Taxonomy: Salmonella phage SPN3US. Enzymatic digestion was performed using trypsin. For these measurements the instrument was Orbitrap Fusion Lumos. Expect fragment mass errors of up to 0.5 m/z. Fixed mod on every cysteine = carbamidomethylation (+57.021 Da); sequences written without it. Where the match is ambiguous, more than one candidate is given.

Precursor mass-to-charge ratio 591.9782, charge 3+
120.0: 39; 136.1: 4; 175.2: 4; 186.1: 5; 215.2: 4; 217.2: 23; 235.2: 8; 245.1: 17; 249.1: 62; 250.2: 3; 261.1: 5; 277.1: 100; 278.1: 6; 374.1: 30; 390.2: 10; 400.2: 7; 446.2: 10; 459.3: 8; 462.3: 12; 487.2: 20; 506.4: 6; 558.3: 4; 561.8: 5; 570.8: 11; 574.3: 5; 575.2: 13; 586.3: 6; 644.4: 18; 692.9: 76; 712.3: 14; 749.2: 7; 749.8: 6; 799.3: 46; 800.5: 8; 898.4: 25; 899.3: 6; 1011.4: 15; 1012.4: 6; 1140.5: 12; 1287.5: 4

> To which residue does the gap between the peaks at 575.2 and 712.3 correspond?
A residue mass of 137.1, that of histidine (H), matches the observed gap of 137.1.

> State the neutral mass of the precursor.
1772.913 Da; that is (m/z − 1.00728) times 3.

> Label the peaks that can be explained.
imm F: 120.0
y1: 175.2
a2: 249.1
b2: 277.1
b3: 390.2
y7 2+: 400.2
y4: 446.2
y12 3+: 462.3
b4: 487.2
y9 2+: 506.4
y5-NH3: 558.3
y10-H2O 2+: 561.8
y10 2+: 570.8
y5: 575.2
y11 2+: 644.4
y12 2+: 692.9
y6: 712.3
y7: 799.3
y8: 898.4
y8 M+1: 899.3
y9: 1011.4
y9 M+1: 1012.4
y10: 1140.5
y11: 1287.5

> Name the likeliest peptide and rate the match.
FEIPFELVSHEGLTR [very strong]

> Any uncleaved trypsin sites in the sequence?
None present.

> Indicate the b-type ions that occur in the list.
b2, b3 and b4.